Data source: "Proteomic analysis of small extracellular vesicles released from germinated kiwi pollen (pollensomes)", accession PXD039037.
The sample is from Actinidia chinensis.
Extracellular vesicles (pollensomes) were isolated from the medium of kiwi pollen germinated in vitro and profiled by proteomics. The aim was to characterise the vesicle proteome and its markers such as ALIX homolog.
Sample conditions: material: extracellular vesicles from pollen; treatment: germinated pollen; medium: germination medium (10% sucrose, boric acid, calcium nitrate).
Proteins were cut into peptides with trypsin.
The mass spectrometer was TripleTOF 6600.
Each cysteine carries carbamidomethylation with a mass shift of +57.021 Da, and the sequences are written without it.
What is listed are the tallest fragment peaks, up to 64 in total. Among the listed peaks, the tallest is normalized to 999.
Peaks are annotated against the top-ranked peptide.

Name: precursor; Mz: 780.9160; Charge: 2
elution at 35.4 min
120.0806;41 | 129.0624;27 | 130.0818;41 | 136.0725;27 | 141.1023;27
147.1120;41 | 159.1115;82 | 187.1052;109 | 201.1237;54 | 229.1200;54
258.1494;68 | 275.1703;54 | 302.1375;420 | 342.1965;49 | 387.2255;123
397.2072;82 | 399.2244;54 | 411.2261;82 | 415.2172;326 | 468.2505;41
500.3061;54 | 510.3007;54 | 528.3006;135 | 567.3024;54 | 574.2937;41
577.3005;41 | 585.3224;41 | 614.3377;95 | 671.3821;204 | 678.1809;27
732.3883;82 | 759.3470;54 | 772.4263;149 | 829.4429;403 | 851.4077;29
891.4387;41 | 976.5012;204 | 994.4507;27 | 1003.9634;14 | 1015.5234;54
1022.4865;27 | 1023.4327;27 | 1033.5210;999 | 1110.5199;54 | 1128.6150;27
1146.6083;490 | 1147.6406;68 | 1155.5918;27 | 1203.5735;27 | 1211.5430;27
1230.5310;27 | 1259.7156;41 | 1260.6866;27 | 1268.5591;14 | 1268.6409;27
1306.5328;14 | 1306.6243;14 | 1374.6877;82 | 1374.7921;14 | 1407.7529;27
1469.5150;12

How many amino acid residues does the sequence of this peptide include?
The peptide is 15 residues long.

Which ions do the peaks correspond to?
y(10) (1033.5210); y(11) (1146.6083); b(3) (302.1375); y(8) (829.4429); b(4) (415.2172); y(6) (671.3821); y(9) (976.5012); y(7) (772.4263); b(5) (528.3006); a(4) (387.2255); b(2) (187.1052); a(2) (159.1115); b(4)-H2O (397.2072); b(7) (732.3883); y(2)-NH3 (258.1494); y(2) (275.1703); internal DIIG (399.2244); a(5) (500.3061); b(5)-H2O (510.3007); b(6)-H2O (567.3024); y(10)-H2O (1015.5234); Imm-F (120.0806); y(1) (147.1120); b(6) (585.3224); y(12) (1259.7156); y(11)-H2O (1128.6150); b(13)-H2O (1268.6409)

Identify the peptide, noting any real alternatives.
SVDIIGFGTGPELQK, secure, 99%

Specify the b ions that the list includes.
b2, b3, b4, b5, b6 and b7.

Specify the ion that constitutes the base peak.
The ion at m/z 1033.5210 is y(10), corresponding to the last 10 residues (GFGTGPELQK), charge 1+.

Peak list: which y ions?
y1, y2, y6, y7, y8, y9, y10, y11 and y12.